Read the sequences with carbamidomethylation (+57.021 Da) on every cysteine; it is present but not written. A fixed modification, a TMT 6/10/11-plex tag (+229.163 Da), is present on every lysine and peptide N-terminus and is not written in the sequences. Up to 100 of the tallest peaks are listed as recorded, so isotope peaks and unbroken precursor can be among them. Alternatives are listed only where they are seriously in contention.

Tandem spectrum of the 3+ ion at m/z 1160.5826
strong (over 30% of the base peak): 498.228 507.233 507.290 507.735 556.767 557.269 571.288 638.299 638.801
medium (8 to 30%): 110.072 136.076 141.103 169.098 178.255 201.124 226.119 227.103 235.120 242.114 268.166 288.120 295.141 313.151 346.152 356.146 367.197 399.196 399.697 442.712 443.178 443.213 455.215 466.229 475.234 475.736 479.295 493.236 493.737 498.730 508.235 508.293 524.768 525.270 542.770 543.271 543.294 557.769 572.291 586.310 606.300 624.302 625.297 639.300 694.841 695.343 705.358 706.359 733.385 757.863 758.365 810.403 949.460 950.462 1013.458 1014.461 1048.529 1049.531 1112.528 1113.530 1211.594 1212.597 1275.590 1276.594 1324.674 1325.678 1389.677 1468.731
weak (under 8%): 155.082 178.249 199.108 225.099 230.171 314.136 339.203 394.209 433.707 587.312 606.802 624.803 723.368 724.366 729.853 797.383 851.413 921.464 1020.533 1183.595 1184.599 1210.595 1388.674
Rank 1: M(+15.99)GHPESEVYLSGPAVAAASAVTGEISHPEEVL
Match confidence: fairly high
Modifications: oxidation on M1 | Calculated mass: 3478.7129 Da | Mass error: +3.8 ppm | Matched intensity: 82% | Bonds covered: 11 of 31 | Source protein: 3-isopropylmalate dehydratase large subunit (leuC, Q24XT4) | Location: 390-421 | Species: Desulfitobacterium hafniense | Observed mass: 3478.726 Da
Labelled peaks:
| m/z | ion |
|---|---|
| 507.233 | b7++ |
| 556.767 | b8++ |
| 571.288 | b3 |
| 507.735 | b7++ 13C |
| 557.269 | b8++ 13C |
| 507.290 | b3-CH4SO |
| 638.299 | b9++ |
| 638.801 | b9++ 13C |
| 498.228 | b7-H2O++ |
| 356.146 | internal PEE |
| 949.460 | b7-CH4SO |
| 1112.528 | b8 |
| 399.196 | b5++ |
| 169.098 | internal PA |
| 1211.594 | b9-CH4SO |
| 498.730 | b7-H2O++ 13C |
| 572.291 | b3 13C |
| 1048.529 | b8-CH4SO |
| 442.712 | b6++ |
| 586.310 | y5 |
| 227.103 | internal PE |
| 557.769 | b8++ 13C2 |
| 508.235 | b7++ 13C2 |
| 1275.590 | b9 |
| 1013.458 | b7 |
| 1113.530 | b8 13C |
| 1212.597 | b9-CH4SO 13C |
| 1049.531 | b8-CH4SO 13C |
| 758.365 | b12-H2O++ 13C |
| 950.462 | b7-CH4SO 13C |
| 508.293 | b3-CH4SO 13C |
| 705.358 | y6-H2O |
| 1276.594 | b9 13C |
| 268.166 | internal PAV |
| 226.119 | internal GPA |
| 455.215 | internal PEEV |
| 110.072 | imm(H) |
| 1014.461 | b7 13C |
| 136.076 | imm(Y) |
| 694.841 | b10++ |
| 443.178 | internal PESE |
| 235.120 | internal HP |
| 757.863 | b12-H2O++ |
| 706.359 | y6-H2O 13C |
| 313.151 | internal SGPA |
| 695.343 | b10++ 13C |
| 1325.678 | b10-CH4SO 13C |
| 733.385 | b5-CH4SO |
| 141.103 | internal PA-CO |
| 242.114 | internal SGP |
| 399.697 | b5++ 13C |
| 1468.731 | b12-CH4SO |
| 639.300 | b9++ 13C2 |
| 810.403 | y7 |
| 543.294 | a3 |
| 201.124 | internal LS |
| 1324.674 | b10-CH4SO |
| 443.213 | b6++ 13C |
| 1389.677 | b10 13C |
| 288.120 | internal TGE |
| 155.082 | internal GP |
| 339.203 | internal PAVA |
| 797.383 | b5 |
| 314.136 | internal PES |
| 723.368 | y6 |
| 433.707 | b6-H2O++ |
| 199.108 | internal PE-CO |
| 1388.674 | b10 |
| 587.312 | y5 13C |
| 225.099 | internal SH |
| 1210.595 | y11 |
| 724.366 | y6 13C |
| 230.171 | intact tag |

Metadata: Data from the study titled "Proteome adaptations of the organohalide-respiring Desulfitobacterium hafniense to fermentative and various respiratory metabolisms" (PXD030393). Sample organism: Desulfitobacterium hafniense DCB-2. The sample: strain: DCB-2; material: cells; extract: OFF-Gel peptide fraction; fraction: 01. Peptides were generated by digestion with trypsin. Instrument used: Orbitrap Fusion Lumos. Fragmentation used: HCD.